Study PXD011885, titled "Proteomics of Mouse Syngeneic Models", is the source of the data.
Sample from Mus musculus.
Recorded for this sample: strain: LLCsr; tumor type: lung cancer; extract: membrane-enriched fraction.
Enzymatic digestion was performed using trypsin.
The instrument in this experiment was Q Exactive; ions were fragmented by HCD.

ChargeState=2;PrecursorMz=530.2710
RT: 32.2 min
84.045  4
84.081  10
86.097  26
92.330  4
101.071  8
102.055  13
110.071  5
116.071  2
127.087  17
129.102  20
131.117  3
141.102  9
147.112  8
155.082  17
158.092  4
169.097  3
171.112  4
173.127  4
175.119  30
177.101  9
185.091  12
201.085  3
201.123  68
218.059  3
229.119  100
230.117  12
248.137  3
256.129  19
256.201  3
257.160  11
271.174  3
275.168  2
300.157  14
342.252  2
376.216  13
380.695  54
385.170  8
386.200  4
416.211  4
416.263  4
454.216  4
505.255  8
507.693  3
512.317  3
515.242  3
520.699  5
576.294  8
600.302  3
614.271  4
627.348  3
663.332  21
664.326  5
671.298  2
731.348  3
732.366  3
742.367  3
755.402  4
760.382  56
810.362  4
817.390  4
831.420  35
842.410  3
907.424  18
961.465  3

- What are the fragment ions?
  {"84.045": "imm E-H2O", "84.081": "imm K-NH3", "101.071": "imm Q", "102.055": "imm E", "129.102": "y1-H2O", "141.102": "int. AP-CO", "147.112": "y1", "169.097": "int. AP", "185.091": "int. PS", "201.085": "int. EA", "201.123": "a2", "229.119": "b2", "256.129": "int. APS", "257.160": "y2-H2O", "275.168": "y2", "300.157": "b3", "376.216": "y3", "380.695": "y7++", "385.170": "int. EAPS", "416.211": "y8++", "505.255": "y4", "576.294": "y5", "663.332": "y6", "742.367": "y7-H2O", "760.382": "y7", "831.420": "y8"}

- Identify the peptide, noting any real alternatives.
  1. VEAPSAETQK | 99%

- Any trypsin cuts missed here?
  Count: 0.